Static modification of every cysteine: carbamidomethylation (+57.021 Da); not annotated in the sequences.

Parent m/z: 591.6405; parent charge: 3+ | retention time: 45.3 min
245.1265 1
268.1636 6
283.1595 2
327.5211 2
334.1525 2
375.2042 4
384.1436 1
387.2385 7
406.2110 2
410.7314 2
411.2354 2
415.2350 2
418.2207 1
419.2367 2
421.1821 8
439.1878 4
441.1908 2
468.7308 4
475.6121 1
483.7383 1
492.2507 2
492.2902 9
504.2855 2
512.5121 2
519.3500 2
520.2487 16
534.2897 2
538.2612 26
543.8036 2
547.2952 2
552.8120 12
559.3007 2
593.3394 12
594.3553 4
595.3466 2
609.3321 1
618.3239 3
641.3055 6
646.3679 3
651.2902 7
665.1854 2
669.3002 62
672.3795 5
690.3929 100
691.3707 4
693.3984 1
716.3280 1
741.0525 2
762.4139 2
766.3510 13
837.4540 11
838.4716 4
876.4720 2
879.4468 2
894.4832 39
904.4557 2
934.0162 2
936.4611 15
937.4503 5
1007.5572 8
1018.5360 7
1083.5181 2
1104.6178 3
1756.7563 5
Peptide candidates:
  HDVSVMPLGFPTGFLR 0.99
PTMs: none; Molecular formula: C82H125N21O21S; Monoisotopic mass: 1771.9080 Da; Intensity explained: 82%; Backbone bonds with an ion: 9 of 15; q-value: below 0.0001; Source protein: Membrane-bound aldehyde dehydrogenase, large subunit (CCNA_02352, A0A0H3CA84); Observed mass: 1771.900 Da
Interpreted peaks:
492.2902,y(4)
593.3394,y(5)
690.3929,y(6)
837.4540,y(7)
419.2367,y(7)²⁺
894.4832,y(8)
1007.5572,y(9)
504.2855,y(9)²⁺
1104.6178,y(10)
552.8120,y(10)²⁺
618.3239,y(11)²⁺
439.1878,b(4)
538.2612,b(5)
669.3002,b(6)
766.3510,b(7)
879.4468,b(8)
936.4611,b(9)
468.7308,b(9)²⁺
1083.5181,b(10)
672.3795,y(6)-H2O
876.4720,y(8)-H2O
543.8036,y(10)-H2O²⁺
609.3321,y(11)-H2O²⁺
334.1525,b(3)-H2O
421.1821,b(4)-H2O
520.2487,b(5)-H2O
651.2902,b(6)-H2O
641.3055,a(6)
245.1265,int FP
268.1636,int PLG
415.2350,int PLGF

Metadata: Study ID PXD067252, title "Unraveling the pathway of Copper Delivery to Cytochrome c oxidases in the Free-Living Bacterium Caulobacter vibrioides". The sample was taken from Caulobacter vibrioides NA1000. Recorded for this sample: strain: NA1000; material: whole cells. The digest was prepared with trypsin. Measurements were performed with timsTOF Pro as the instrument.